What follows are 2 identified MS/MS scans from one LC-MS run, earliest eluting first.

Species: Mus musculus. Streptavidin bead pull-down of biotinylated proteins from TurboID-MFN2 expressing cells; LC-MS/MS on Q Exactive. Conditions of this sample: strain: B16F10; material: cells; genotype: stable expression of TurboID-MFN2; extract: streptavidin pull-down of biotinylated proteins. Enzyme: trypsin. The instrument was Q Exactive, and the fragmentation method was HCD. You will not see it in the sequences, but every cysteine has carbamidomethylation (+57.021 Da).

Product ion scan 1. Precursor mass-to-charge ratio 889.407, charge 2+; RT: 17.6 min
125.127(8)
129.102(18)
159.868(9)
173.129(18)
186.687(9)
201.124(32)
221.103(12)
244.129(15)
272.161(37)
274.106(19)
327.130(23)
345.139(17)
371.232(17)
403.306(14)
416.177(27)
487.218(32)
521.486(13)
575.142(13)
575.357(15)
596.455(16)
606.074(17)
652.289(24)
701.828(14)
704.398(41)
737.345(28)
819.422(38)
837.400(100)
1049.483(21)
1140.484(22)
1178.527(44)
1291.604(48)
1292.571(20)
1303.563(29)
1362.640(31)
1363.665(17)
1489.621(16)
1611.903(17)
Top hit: GDTAAALEDDN[Deamidated]EGDKKK (99%)
Peak identities: {"y(1)-H2O": 129.102, "internal DK": 244.129, "b(3)": 274.106, "b(4)-H2O": 327.130, "b(4)": 345.139, "y(3)": 403.306, "b(5)": 416.177, "b(6)": 487.218, "y(5)": 575.357, "y(6)": 704.398, "y(7)": 819.422, "y(9)": 1049.483, "y(10)": 1178.527, "y(11)": 1291.604, "y(12)": 1362.640}

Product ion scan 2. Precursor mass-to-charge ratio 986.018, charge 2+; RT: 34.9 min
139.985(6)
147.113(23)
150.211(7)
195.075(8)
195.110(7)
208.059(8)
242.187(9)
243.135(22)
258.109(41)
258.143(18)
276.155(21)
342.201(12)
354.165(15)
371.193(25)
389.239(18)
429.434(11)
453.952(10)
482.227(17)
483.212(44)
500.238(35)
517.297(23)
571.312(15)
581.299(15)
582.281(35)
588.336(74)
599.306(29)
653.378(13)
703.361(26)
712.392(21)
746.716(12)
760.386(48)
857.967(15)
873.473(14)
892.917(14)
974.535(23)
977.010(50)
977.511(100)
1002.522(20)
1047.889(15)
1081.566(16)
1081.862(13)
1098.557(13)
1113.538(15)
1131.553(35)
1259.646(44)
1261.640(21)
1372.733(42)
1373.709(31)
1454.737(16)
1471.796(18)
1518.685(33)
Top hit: QEIEVLKEEIGN[Deamidated]AQLEK (99%)
Peak identities: {"y(1)": 147.113, "internal LK": 242.187, "internal EI": 243.135, "b(2)": 258.109, "y(2)-H2O": 258.143, "y(2)": 276.155, "internal IEV": 342.201, "b(3)-NH3": 354.165, "b(3)": 371.193, "y(3)": 389.239, "b(4)-H2O": 482.227, "b(4)-NH3": 483.212, "b(4)": 500.238, "y(4)": 517.297, "y(5)-NH3": 571.312, "b(5)-H2O": 581.299, "b(5)-NH3": 582.281, "y(5)": 588.336, "b(5)": 599.306, "y(6)": 703.361, "b(6)": 712.392, "y(7)": 760.386, "y(8)": 873.473, "prec-H2O 2+": 977.010, "prec-NH3 2+": 977.511, "y(9)": 1002.522, "b(9)": 1098.557, "y(10)-H2O": 1113.538, "y(10)": 1131.553, "y(11)": 1259.646, "y(12)": 1372.733, "b(13)": 1454.737, "y(13)": 1471.796}